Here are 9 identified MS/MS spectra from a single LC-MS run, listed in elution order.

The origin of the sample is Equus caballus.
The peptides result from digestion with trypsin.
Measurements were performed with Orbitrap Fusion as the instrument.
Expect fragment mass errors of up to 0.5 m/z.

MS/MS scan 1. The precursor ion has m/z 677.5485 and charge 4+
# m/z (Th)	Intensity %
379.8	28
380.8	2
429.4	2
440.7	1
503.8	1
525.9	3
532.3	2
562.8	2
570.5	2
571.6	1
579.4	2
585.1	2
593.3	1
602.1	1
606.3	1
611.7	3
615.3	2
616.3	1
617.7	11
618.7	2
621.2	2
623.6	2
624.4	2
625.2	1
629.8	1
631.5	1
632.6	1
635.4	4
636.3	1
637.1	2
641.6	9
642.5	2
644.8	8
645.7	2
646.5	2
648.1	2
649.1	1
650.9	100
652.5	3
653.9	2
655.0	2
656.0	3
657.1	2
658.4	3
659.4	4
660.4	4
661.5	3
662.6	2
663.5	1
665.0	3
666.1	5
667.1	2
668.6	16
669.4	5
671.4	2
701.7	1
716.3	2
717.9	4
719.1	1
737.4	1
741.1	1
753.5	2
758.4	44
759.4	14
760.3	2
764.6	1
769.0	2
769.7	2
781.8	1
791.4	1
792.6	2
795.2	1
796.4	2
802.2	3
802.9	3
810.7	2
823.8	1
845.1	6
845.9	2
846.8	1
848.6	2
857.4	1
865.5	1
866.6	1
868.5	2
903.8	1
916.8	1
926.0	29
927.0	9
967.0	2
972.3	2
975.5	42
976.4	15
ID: REPQTHAETPDGDADDDVPEEVER, probability 0.99
Elemental formula: C109H167N33O48
Backbone bonds with an ion: 6 of 23
Species: Equus caballus
Assignments: 379.8 -> y6²⁺, 532.3 -> y4, 617.7 -> b17³⁺, 650.9 -> b18³⁺, 660.4 -> b12²⁺, 717.9 -> b13²⁺, 753.5 -> b14²⁺, 758.4 -> y6, 759.4 -> y6+i, 926.0 -> b17²⁺, 975.5 -> b18²⁺

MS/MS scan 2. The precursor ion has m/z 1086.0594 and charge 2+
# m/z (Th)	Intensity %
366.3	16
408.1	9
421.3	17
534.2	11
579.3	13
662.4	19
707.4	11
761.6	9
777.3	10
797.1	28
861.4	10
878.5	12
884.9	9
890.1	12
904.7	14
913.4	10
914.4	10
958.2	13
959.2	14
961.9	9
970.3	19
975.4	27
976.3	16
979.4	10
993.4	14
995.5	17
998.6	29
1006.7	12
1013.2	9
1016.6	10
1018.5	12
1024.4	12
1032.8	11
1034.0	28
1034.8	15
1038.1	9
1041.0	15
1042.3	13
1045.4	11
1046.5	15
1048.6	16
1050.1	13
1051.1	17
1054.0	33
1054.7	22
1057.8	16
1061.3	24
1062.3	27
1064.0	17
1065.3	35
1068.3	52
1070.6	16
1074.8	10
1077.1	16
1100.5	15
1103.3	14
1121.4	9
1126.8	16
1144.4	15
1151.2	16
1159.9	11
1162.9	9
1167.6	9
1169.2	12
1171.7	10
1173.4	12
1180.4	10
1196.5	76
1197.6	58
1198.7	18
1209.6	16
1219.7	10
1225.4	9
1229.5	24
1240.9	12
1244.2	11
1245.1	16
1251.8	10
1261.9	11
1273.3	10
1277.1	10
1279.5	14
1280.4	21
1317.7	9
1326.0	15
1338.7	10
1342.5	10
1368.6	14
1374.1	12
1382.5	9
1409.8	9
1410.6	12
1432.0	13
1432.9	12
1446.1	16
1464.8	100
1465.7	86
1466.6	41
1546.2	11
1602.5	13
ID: TGQEYKPGNPPAAVVQNVSSK, probability 0.99
Elemental formula: C94H151N27O32
Backbone bonds with an ion: 8 of 20
Assignments: 534.2 -> y5, 579.3 -> b5, 662.4 -> y6, 707.4 -> b6, 761.6 -> y7, 797.1 -> y16²⁺, 861.4 -> b8, 878.5 -> y17²⁺, 975.4 -> b9, 976.3 -> b9+i, 1077.1 -> precursor-H2O²⁺, 1196.5 -> y12, 1197.6 -> y12+i, 1410.6 -> b14, 1464.8 -> y15, 1465.7 -> y15+i

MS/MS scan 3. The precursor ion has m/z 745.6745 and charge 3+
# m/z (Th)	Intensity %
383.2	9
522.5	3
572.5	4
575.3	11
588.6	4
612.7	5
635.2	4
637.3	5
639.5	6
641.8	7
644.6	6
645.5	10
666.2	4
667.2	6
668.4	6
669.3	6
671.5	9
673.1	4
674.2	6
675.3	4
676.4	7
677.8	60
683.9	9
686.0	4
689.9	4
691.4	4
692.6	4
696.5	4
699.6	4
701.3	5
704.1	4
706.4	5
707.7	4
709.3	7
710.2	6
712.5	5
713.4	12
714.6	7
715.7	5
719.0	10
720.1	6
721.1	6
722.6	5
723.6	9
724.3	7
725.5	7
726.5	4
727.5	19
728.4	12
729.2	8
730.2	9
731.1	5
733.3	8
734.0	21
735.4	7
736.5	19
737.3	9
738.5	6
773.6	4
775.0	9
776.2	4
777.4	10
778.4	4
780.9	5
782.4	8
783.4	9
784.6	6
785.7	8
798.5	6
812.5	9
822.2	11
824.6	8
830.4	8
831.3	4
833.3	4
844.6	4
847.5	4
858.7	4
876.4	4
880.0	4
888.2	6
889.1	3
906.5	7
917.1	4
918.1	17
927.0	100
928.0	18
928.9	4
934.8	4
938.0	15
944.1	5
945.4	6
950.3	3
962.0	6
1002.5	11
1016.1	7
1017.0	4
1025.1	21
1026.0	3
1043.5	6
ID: SVPVPGESEAGM[+15.9949]ATETTDVEGR, probability 0.90
Elemental formula: C90H147N25O39S
Backbone bonds with an ion: 9 of 21
Assignments: 383.2 -> b4, 575.3 -> y5, 676.4 -> y6, 677.8 -> y13²⁺, 730.2 -> b15²⁺, 777.4 -> y7, 778.4 -> y7+i, 785.7 -> y15²⁺, 918.1 -> y18-H2O²⁺, 927.0 -> y18²⁺, 938.0 -> b19²⁺, 1002.5 -> b20²⁺, 1025.1 -> y20²⁺

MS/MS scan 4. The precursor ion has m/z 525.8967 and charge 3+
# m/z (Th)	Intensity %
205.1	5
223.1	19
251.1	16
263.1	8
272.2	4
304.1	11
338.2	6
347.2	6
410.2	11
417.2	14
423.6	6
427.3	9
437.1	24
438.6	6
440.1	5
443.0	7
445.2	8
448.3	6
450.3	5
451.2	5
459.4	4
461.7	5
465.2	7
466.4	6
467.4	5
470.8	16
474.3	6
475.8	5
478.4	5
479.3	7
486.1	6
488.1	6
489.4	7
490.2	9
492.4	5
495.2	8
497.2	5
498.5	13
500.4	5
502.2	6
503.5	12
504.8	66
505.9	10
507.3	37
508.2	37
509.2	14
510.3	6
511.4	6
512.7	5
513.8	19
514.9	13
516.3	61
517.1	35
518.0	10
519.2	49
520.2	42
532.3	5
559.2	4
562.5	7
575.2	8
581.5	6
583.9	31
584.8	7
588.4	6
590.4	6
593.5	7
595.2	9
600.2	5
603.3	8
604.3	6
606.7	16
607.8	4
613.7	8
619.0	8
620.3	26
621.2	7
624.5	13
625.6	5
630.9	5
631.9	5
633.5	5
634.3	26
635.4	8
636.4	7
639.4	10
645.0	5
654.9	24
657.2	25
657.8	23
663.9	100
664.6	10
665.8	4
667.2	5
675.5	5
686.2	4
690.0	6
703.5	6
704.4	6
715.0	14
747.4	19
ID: M[+15.9949]DFILSHAM[+15.9949]YC[+57.0215]R, probability 0.95
Elemental formula: C67H102N18O20S3
Backbone bonds with an ion: 5 of 11
Species: Equus caballus
Assignments: 263.1 -> b2, 410.2 -> b3, 427.3 -> y6²⁺, 470.8 -> y7²⁺, 583.9 -> y9²⁺, 657.2 -> y10²⁺, 715.0 -> y11²⁺

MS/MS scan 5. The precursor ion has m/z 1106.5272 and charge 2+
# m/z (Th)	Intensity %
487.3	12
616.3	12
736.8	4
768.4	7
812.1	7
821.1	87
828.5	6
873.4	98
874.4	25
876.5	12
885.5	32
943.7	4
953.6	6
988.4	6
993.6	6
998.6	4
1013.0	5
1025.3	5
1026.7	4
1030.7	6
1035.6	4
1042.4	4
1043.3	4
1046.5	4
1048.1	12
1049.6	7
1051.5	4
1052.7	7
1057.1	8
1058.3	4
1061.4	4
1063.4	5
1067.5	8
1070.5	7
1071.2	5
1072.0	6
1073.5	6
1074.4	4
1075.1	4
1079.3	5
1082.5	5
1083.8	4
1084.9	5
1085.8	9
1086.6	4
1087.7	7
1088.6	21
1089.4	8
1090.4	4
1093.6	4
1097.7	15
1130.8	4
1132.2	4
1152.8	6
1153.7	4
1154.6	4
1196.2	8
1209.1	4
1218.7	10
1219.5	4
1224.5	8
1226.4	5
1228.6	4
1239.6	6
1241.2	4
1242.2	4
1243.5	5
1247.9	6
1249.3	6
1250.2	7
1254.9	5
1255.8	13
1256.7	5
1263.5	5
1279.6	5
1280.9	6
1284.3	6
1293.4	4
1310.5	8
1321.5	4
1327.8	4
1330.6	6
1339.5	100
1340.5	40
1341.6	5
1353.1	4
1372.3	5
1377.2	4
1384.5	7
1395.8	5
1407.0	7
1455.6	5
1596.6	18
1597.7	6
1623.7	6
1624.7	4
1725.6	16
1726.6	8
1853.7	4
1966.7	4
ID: [+42.0106]-ALSEEPAAGAREDGAEEGALAR, probability 0.99
Elemental formula: C90H146N28O37
Backbone bonds with an ion: 9 of 21
Species: Equus caballus
Assignments: 487.3 -> y5, 616.3 -> y6, 736.8 -> y15²⁺, 821.1 -> y17²⁺, 873.4 -> y9, 874.4 -> y9+i, 876.5 -> y18-H2O²⁺, 885.5 -> y18²⁺, 988.4 -> y10, 1067.5 -> a11, 1097.7 -> precursor-H2O²⁺, 1224.5 -> b12, 1321.5 -> b13-H2O, 1339.5 -> b13, 1340.5 -> b13+i, 1384.5 -> y14-NH3, 1455.6 -> y15-NH3, 1596.6 -> b16, 1597.7 -> b16+i, 1623.7 -> y17-NH3, 1624.7 -> y17-NH3+i, 1725.6 -> b17, 1726.6 -> b17+i, 1853.7 -> b19, 1966.7 -> b20

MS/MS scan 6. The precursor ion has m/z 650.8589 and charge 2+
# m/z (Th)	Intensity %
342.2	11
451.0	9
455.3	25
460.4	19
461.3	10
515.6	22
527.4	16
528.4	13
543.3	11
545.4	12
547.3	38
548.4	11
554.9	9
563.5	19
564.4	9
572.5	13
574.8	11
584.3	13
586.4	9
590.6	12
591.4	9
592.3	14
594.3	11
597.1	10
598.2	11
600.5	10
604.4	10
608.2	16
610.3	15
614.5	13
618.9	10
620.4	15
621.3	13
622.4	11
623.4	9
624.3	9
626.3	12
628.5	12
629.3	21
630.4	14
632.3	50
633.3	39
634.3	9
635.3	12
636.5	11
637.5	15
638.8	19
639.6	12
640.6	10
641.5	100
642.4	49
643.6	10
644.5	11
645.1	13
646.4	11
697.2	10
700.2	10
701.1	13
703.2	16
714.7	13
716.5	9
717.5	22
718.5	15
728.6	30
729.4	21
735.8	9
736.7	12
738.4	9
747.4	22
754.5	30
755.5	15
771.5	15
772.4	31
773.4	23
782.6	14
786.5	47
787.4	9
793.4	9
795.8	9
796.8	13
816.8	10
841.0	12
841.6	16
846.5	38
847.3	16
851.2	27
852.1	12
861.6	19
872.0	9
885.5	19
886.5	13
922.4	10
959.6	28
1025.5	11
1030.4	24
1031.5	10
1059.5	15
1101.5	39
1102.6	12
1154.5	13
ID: AQAALEAVSALEK, probability 0.99
Elemental formula: C56H97N15O20
Backbone bonds with an ion: 7 of 12
Species: Equus caballus
Assignments: 342.2 -> b4, 455.3 -> b5, 460.4 -> y4, 547.3 -> y5, 548.4 -> y5+i, 584.3 -> b6, 629.3 -> y6-NH3, 641.5 -> precursor-H2O²⁺, 646.4 -> y6, 717.5 -> y7, 754.5 -> b8, 755.5 -> b8+i, 846.5 -> y8, 847.3 -> y8+i, 959.6 -> y9, 1101.5 -> y11, 1102.6 -> y11+i

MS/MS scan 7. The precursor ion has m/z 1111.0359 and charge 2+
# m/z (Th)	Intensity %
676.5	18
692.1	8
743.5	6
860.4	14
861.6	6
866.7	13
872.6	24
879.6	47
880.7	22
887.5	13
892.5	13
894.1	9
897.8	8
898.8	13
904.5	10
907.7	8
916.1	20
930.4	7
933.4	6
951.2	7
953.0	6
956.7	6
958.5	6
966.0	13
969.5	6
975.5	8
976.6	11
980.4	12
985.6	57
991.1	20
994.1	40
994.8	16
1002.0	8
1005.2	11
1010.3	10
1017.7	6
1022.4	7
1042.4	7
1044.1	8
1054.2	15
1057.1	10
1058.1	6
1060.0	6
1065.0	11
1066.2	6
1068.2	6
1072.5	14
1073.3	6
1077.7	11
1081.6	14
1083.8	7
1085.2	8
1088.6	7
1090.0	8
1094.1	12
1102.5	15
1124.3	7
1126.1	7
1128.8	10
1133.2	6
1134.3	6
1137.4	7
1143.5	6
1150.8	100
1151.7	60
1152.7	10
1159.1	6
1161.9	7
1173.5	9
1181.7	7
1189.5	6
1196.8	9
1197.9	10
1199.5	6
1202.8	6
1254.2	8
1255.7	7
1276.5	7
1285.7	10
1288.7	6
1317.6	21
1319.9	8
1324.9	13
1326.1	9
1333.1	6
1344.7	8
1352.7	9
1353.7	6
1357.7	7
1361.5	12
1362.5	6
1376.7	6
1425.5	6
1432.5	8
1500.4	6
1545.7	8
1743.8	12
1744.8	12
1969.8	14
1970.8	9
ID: NHPEPTLDQLTDALGGNLC[+57.0215]R, probability 0.99
Elemental formula: C92H149N29O33S
Backbone bonds with an ion: 7 of 19
Assignments: 676.5 -> y6 or b6, 860.4 -> y8, 872.6 -> y16²⁺, 887.5 -> b8-NH3 or b17²⁺, 904.5 -> b8, 958.5 -> y9-NH3, 975.5 -> y9, 985.6 -> y18²⁺, 1054.2 -> y19²⁺, 1189.5 -> y11, 1317.6 -> y12, 1344.7 -> b12-NH3, 1361.5 -> b12, 1362.5 -> b12+i, 1545.7 -> y14 or b14, 1743.8 -> y16, 1744.8 -> y16+i, 1969.8 -> y18, 1970.8 -> y18+i

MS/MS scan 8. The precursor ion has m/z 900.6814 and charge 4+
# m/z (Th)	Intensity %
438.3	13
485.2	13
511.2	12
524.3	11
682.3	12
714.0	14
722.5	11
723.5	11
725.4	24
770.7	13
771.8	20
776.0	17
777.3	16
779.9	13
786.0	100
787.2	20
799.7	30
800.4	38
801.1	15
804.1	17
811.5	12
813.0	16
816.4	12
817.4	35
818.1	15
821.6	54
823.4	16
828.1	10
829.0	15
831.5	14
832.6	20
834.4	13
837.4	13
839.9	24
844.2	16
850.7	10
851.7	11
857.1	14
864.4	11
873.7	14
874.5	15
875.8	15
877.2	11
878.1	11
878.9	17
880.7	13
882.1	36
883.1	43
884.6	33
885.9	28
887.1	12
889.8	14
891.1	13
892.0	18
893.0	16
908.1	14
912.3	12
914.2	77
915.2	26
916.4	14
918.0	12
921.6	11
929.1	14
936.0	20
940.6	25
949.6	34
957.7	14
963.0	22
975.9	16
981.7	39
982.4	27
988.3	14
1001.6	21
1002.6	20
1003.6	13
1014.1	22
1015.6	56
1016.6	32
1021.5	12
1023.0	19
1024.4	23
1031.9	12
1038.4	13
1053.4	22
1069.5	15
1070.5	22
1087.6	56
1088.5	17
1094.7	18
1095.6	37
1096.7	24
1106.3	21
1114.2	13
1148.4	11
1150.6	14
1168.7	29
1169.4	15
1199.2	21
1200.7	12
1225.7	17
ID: FGQDFNTFLEAGVEM[+15.9949]AGQAPSQEDRAQVVSNLK, probability 0.90
Elemental formula: C155H239N43O54S
Backbone bonds with an ion: 8 of 32
Species: Equus caballus
Assignments: 786.0 -> y14²⁺, 821.6 -> y15²⁺, 882.1 -> y25³⁺, 914.2 -> y17²⁺, 949.6 -> y18²⁺, 1015.6 -> b19²⁺, 1023.0 -> y19²⁺, 1070.5 -> b9, 1087.6 -> y20²⁺

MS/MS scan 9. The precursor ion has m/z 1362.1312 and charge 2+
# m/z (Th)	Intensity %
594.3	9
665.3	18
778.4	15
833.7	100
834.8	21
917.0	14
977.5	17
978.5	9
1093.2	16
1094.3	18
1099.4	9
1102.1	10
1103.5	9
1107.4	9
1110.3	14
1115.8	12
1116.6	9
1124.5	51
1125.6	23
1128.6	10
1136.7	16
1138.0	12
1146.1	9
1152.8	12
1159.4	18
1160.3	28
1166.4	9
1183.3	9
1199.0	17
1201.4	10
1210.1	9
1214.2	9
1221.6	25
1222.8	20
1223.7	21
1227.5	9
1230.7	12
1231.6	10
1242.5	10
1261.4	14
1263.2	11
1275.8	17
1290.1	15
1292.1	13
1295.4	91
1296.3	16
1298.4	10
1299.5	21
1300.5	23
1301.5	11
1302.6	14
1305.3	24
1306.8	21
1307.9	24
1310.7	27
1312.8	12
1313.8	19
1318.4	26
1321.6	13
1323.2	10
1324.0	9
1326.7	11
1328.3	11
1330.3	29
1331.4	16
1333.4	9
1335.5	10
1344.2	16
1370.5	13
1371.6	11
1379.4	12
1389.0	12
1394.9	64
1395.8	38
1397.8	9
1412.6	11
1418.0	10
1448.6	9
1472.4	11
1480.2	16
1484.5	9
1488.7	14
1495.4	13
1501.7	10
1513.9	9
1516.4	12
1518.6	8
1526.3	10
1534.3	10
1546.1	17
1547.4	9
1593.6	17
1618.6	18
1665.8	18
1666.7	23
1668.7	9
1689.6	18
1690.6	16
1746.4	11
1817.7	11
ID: YYGGGYGSTQATFM[+15.9949]VFQALAQYQR, probability 0.90
Elemental formula: C124H175N31O37S
Backbone bonds with an ion: 10 of 23
Species: Equus caballus
Assignments: 594.3 -> y4, 665.3 -> y5, 778.4 -> y6, 977.5 -> y8, 978.5 -> y8+i, 1124.5 -> y9, 1125.6 -> y9+i, 1223.7 -> y10, 1335.5 -> b13-H2O, 1370.5 -> y11, 1371.6 -> y11+i, 1618.6 -> y13, 1689.6 -> y14, 1690.6 -> y14+i, 1817.7 -> y15